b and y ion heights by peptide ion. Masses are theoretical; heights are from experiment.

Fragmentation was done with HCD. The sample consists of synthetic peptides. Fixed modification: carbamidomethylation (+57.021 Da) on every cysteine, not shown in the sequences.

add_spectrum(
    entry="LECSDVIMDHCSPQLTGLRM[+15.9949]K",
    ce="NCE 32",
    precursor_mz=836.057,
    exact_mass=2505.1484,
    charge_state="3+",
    mz=[147.113, 243.134, 294.148, 403.165, 450.249, 530.303, 563.333, 605.224, 620.355, 704.292, 721.403, 722.363, 779.877, 834.487, 845.397, 901.939, 951.473, 962.545, 1008.987, 1052.503, 1059.598, 1132.518, 1146.630, 1197.039, 1306.661, 1443.719, 1558.746],
    height=[2, 100, 6, 27, 8, 14, 5, 12, 28, 10, 34, 39, 15, 25, 33, 39, 18, 9, 15, 27, 48, 33, 22, 7, 17, 11, 6],
    label=["y1", "b2", "y2", "b3", "y3", "y9²⁺", "y4", "b5", "y5", "b6", "y6", "y12²⁺", "y13²⁺", "y7", "y14²⁺", "y15²⁺", "y16²⁺", "y8", "y17²⁺", "y18²⁺", "y9", "y19²⁺", "y10", "y20²⁺", "y11", "y12", "y13"]
)

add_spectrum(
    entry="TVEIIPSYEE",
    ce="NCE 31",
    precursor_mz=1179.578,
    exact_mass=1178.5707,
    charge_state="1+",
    mz=[201.123, 277.103, 330.166, 440.166, 443.250, 527.198, 556.334, 624.251, 737.335],
    height=[24, 6, 100, 14, 61, 5, 5, 98, 10],
    label=["b2", "y2", "b3", "y3", "b4", "y4", "b5", "y5", "y6"]
)

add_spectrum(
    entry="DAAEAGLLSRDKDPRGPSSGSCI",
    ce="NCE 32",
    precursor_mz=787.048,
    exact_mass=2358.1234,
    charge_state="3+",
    mz=[132.102, 187.071, 258.108, 292.133, 379.165, 387.151, 458.188, 509.243, 515.210, 614.320, 628.294, 671.833, 764.324, 798.410, 809.884, 866.426, 918.964, 922.968, 951.479, 962.480, 986.997, 990.990, 1017.478, 1034.506, 1051.518, 1087.037, 1099.538, 1114.522, 1227.633, 1342.660],
    height=[16, 99, 57, 28, 2, 24, 6, 2, 4, 2, 3, 18, 3, 2, 5, 8, 1, 5, 27, 1, 30, 4, 100, 8, 17, 12, 2, 2, 1, 8],
    label=["y1", "b2", "b3", "y2", "y3", "b4", "b5", "y10²⁺", "b6", "b12²⁺", "b7", "b13²⁺", "y8", "b15²⁺", "y15²⁺", "y16²⁺", "b18²⁺", "y17²⁺", "y18²⁺", "b19²⁺", "y19²⁺", "b20²⁺", "y10", "b21²⁺", "y20²⁺", "y21²⁺", "b11", "b22²⁺", "b12", "b13"]
)

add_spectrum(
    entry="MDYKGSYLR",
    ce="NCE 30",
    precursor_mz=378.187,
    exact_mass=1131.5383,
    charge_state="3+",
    mz=[175.119, 247.075, 288.203, 362.211, 443.743, 451.266, 501.256, 538.298, 595.320, 723.415],
    height=[17, 3, 13, 27, 13, 9, 11, 13, 100, 22],
    label=["y1", "b2", "y2", "y6²⁺", "y7²⁺", "y3", "y8²⁺", "y4", "y5", "y6"]
)

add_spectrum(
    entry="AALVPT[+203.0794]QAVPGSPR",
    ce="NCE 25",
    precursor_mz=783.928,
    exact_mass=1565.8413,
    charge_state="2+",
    mz=[143.081, 256.166, 272.172, 355.234, 452.287, 513.278, 606.815, 612.346, 656.349, 683.383, 811.442, 1115.569, 1212.622],
    height=[3, 100, 4, 63, 2, 68, 18, 10, 7, 7, 4, 1, 86],
    label=["b2", "b3", "y2", "b4", "b5", "y5", "y10²⁺", "y6", "y11²⁺", "y7", "y8", "y9", "y10"]
)

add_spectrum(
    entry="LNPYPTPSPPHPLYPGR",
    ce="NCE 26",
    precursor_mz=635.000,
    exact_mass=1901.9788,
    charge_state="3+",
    mz=[228.134, 325.187, 329.193, 351.700, 488.250, 492.257, 517.283, 560.799, 609.325, 659.849, 686.351, 702.393, 708.375, 789.907, 838.433, 839.452, 936.505, 1033.558, 1217.643],
    height=[19, 5, 5, 2, 5, 2, 23, 2, 53, 9, 2, 8, 100, 8, 19, 10, 2, 6, 6],
    label=["b2", "b3", "y3", "y6²⁺", "b4", "y4", "y9²⁺", "y10²⁺", "y11²⁺", "y12²⁺", "b6", "y6", "y13²⁺", "y14²⁺", "y15²⁺", "y7", "y8", "y9", "y11"]
)

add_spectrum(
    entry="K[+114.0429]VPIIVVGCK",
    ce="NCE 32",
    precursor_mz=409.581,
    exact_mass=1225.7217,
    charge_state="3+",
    mz=[147.113, 307.143, 342.214, 364.165, 439.266, 463.233, 552.350, 562.302, 665.434, 675.386, 788.470],
    height=[22, 33, 50, 94, 18, 100, 44, 78, 30, 40, 9],
    label=["y1", "y2", "b2", "y3", "b3", "y4", "b4", "y5", "b5", "y6", "y7"]
)